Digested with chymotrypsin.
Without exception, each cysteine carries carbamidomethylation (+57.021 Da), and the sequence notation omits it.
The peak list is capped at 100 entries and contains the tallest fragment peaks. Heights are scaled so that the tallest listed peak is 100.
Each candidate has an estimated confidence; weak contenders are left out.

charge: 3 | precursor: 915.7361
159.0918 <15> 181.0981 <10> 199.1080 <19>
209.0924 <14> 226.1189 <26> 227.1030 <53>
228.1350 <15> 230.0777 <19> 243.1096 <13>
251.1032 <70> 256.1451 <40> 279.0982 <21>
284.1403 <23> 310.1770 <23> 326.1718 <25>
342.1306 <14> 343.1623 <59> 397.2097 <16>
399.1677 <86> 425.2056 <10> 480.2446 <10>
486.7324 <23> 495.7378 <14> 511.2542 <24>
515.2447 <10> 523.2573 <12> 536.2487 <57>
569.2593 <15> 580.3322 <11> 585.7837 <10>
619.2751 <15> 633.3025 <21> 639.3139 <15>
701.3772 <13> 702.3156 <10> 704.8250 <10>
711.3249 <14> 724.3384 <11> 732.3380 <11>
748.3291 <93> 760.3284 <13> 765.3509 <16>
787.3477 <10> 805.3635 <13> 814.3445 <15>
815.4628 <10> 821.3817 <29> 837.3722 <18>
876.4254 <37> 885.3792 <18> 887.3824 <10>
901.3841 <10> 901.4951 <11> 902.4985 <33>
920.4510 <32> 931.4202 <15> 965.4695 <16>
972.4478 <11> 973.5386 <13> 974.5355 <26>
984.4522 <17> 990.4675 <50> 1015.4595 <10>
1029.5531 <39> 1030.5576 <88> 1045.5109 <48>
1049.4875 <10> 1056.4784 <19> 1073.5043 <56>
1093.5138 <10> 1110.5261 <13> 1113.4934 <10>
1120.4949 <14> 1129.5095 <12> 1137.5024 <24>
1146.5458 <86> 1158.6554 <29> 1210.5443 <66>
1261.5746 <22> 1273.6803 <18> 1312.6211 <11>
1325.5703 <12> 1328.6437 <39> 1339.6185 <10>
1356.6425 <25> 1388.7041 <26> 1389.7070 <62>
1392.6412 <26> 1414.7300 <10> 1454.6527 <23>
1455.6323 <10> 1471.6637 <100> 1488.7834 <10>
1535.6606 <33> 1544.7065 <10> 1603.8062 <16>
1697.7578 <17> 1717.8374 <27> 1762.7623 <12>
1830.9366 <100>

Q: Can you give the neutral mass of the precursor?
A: It comes to 2744.186 Da, via (m/z − 1.00728) × 3.

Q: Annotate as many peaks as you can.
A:
* 159.0918 = imm. W
* 251.1032 = a2
* 279.0982 = b2
* 310.1770 = y2
* 326.1718 = internal-PEV
* 342.1306 = internal-DPE
* 397.2097 = internal-PEVA
* 399.1677 = internal-PWD
* 425.2056 = y3
* 486.7324 = b8-18^2+
* 495.7378 = b8^2+
* 511.2542 = internal-PEVAN
* 536.2487 = b4
* 569.2593 = b9^2+
* 633.3025 = b5
* 639.3139 = internal-PEVANQ
* 702.3156 = b11-17^2+
* 724.3384 = internal-PWDPEV
* 748.3291 = b6
* 814.3445 = y6
* 821.3817 = y7-64
* 876.4254 = b7
* 885.3792 = y7
* 920.4510 = y8-64
* 984.4522 = y8
* 990.4675 = b8
* 1049.4875 = y9-64
* 1073.5043 = b9-64
* 1113.4934 = y9
* 1137.5024 = b9
* 1146.5458 = y10-64
* 1210.5443 = y10
* 1261.5746 = y11-64
* 1325.5703 = y11
* 1356.6425 = b11-64
* 1471.6637 = b12-64
* 1535.6606 = b12
* 1544.7065 = y13-64
* 1697.7578 = b14-64

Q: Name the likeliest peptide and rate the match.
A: {"DYTRPDKNM(+15.99)PWDPEVANQM(+15.99)DKY": "99%"}

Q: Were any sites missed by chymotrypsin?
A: Number missed: 2, directly after Y2 and W11.

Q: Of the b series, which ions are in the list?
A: b2, b4, b5, b6, b7, b8, b9 and b12.

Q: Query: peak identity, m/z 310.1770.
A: Ion: y2. m/z: 310.1770. Corresponds to the last 2 residues (KY), charge 1+.

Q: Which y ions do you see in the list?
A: y2, y3, y6, y7, y8, y9, y10 and y11.